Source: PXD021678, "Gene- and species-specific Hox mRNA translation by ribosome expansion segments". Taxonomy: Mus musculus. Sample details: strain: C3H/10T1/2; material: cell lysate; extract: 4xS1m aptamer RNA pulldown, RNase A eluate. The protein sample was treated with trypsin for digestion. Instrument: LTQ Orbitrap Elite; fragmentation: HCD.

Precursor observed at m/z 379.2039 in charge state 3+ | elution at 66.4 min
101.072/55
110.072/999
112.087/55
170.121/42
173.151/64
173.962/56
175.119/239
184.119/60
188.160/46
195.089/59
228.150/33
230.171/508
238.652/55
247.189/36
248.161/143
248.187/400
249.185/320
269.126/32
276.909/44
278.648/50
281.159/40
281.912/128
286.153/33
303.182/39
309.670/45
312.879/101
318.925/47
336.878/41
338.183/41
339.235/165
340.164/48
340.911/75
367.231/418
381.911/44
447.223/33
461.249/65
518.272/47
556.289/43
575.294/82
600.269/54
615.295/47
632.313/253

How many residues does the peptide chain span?
Residue count: 9.

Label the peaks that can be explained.
| m/z | ion |
|---|---|
| 175.119 | y1 |
| 303.182 | y2 |
| 461.249 | y4 |
| 518.272 | y5 |
| 575.294 | y6 |
| 632.313 | y7 |
| 367.231 | b1 |
| 184.119 | b1++ |
| 281.159 | b3++ |
| 309.670 | b4++ |
| 338.183 | b5++ |
| 286.153 | y2-NH3 |
| 615.295 | y7-NH3 |
| 339.235 | a1 |
| 195.089 | int(HG) |
| 101.072 | Q immonium |
| 110.072 | H immonium |
| 112.087 | R-NH3 immonium |
| 230.171 | tag ion |

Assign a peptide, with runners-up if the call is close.
[TMT6plex]-HHGGGSAQR (99%)

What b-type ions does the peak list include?
b1, b3, b4 and b5.